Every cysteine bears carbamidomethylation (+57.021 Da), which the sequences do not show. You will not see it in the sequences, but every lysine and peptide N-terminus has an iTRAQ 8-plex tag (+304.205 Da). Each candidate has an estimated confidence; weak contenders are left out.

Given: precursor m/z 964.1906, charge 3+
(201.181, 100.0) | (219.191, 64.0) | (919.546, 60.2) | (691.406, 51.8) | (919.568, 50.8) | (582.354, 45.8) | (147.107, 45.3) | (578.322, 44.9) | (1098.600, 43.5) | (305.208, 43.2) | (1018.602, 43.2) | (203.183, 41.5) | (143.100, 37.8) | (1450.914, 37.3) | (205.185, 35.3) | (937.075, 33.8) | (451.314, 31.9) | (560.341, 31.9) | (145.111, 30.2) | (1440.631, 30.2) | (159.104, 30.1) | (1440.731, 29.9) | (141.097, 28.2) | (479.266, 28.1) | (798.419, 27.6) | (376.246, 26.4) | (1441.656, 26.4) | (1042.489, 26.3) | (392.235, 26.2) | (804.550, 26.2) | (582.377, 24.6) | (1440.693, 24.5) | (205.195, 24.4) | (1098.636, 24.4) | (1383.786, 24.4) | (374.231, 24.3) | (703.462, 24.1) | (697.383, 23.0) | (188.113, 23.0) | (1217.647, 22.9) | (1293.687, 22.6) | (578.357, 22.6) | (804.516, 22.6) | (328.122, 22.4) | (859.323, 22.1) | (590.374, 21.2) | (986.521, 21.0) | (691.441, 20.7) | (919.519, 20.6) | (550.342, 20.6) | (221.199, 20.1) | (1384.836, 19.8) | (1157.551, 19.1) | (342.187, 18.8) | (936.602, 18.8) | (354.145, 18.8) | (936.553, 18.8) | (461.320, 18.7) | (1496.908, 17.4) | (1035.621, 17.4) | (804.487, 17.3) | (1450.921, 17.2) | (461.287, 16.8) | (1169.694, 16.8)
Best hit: SSVLLDVKPWDDETDMK (prob. 99%)
Mods: only the fixed ones | Molecular formula: C107[13C]21H208N29[15N]3O40S | Theoretical neutral mass: 2889.5562 Da | Intensity explained: 23% | Backbone bonds with an ion: 11 of 16 | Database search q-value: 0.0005 | Taxon: Arachis hypogaea
Peaks accounted for: 919.546 [b6], 582.354 [y2], 1018.602 [b7], 1450.914 [b8], 451.314 [y1], 560.341 [b3-18], 798.419 [y4], 1042.489 [y6], 697.383 [y3], 804.516 [b5], 986.521 [y11^2], 691.441 [b4], 550.342 [a3], 1157.551 [y7]

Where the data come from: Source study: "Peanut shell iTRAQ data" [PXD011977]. The material is from Arachis hypogaea. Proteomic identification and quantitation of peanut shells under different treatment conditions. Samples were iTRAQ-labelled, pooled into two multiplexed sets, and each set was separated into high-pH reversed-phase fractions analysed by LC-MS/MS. Peptides were produced with trypsin as the protease. What were the spectra measured on? TripleTOF 5600.